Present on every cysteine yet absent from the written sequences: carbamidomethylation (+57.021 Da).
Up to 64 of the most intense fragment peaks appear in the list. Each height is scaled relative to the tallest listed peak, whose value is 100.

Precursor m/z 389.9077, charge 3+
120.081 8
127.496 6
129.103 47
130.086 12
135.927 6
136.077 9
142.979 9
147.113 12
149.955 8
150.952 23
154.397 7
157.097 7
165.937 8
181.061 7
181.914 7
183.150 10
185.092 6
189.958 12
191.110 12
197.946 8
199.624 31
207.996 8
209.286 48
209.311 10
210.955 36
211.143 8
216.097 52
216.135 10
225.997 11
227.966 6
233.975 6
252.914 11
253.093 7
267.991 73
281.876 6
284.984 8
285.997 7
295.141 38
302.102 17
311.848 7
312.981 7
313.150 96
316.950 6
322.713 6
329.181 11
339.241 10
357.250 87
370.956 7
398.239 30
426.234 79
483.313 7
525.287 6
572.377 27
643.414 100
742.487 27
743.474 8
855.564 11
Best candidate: PSQIVASKPLK, high
Theoretical neutral mass: 1166.7023 Da
Backbone bonds with an ion: 7 of 10
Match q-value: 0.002
Peptide ends: one end was not made by the enzyme
Order not shown by the fragments: P1-S2, S7-K8, P9-L10
Ion assignments: 643.414 y6+; 313.150 b3+; 357.250 y3+; 426.234 b4+; 216.097 int. SQ; 129.103 y1-H2O+; 295.141 b3-H2O+; 398.239 a4+; 742.487 y7+; 572.377 y5+; 130.086 y1-NH3+; 147.113 y1+; 855.564 y8+; 329.181 int. SQI; 216.135 int. SK; 339.241 y3-H2O+; 183.150 int. PL-CO; 211.143 int. PL; 483.313 y9-H2O++; 157.097 a2+; 185.092 b2+

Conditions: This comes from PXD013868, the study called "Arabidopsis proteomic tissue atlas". The material is from Arabidopsis thaliana. Experimental condition: strain: Columbia-0; genotype: wild type. Enzyme used for proteolysis: trypsin. Acquisition details: instrument Q Exactive HF, fragmentation HCD.